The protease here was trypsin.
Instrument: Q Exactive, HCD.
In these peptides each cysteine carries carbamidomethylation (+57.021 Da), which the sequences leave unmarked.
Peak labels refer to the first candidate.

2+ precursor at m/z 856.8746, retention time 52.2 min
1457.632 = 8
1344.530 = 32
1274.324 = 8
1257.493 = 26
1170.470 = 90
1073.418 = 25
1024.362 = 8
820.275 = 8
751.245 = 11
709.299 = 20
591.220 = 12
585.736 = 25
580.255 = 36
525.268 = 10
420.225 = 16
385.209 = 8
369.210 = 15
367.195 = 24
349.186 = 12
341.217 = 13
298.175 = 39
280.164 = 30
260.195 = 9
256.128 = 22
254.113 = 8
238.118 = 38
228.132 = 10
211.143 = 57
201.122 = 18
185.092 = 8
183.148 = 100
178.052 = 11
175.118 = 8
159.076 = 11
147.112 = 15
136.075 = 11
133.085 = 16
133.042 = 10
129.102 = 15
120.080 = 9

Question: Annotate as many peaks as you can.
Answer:
m/z 183.148: PL-CO internal
m/z 1170.470: y9
m/z 211.143: PL internal
m/z 298.175: SPL internal
m/z 238.118: b3-H2O
m/z 580.255: y4
m/z 1344.530: y11
m/z 280.164: SPL-H2O internal
m/z 1257.493: y10
m/z 585.736: y9(2+)
m/z 1073.418: y8
m/z 256.128: b3
m/z 709.299: y5
m/z 201.122: LS internal
m/z 420.225: y3
m/z 369.210: b4
m/z 129.102: y1-H2O
m/z 147.112: y1
m/z 341.217: a4
m/z 591.220: PGCFE internal
m/z 159.076: b2
m/z 751.245: PGCFEC internal
m/z 228.132: a3
m/z 133.042: imm(C(cam))
m/z 525.268: b6-H2O
m/z 260.195: y2
m/z 120.080: imm(F)
m/z 385.209: SPLS internal
m/z 185.092: SP internal

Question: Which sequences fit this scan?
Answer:
* ASPLSSPGCFECCIK (prob. 0.99)

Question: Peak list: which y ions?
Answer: y1, y2, y3, y4, y5, y8, y9, y10 and y11.

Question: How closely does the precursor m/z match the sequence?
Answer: Error in ppm: -1.3 (calculated m/z 856.8757).